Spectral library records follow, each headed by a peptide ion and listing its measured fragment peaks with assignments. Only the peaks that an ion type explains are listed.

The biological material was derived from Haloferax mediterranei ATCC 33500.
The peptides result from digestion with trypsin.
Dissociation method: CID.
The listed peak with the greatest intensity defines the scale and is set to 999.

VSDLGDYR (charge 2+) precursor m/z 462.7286
(72.080 999) [imm V]
(86.096 333) [imm L/I]
(159.112 563) [a2]
(187.107 374) [b2]
(302.131 242) [b3]
(338.183 270) [y2]
(510.226 660) [y4]
(623.317 271) [y5]
(738.345 228) [y6]
(825.377 386) [y7]
Confidence: 0.99

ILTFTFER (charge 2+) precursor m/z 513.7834
(74.059 183) [imm T]
(86.096 999) [imm L/I]
(102.054 155) [imm E]
(120.079 182) [imm F]
(175.115 139) [y1]
(199.179 539) [a2]
(227.173 184) [b2]
(400.700 165) [y6++]
(451.227 110) [y3]
(457.283 102) [b4-H2O]
(552.271 154) [y4]
(699.337 191) [y5]
(800.392 757) [y6]
Confidence: 0.99

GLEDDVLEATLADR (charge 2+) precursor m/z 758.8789
(143.118 726) [a2]
(171.111 280) [b2]
(175.120 344) [y1]
(290.146 186) [y2]
(361.180 374) [y3]
(474.268 201) [y4]
(512.195 174) [b5-H2O]
(575.314 295) [y5]
(611.264 206) [b6-H2O]
(629.271 759) [b6]
(646.351 432) [y6]
(742.365 158) [b7]
(775.390 999) [y7]
(888.474 996) [y8]
(942.438 178) [b9]
(987.534 261) [y9]
(1217.604 283) [y11]
Confidence: 0.99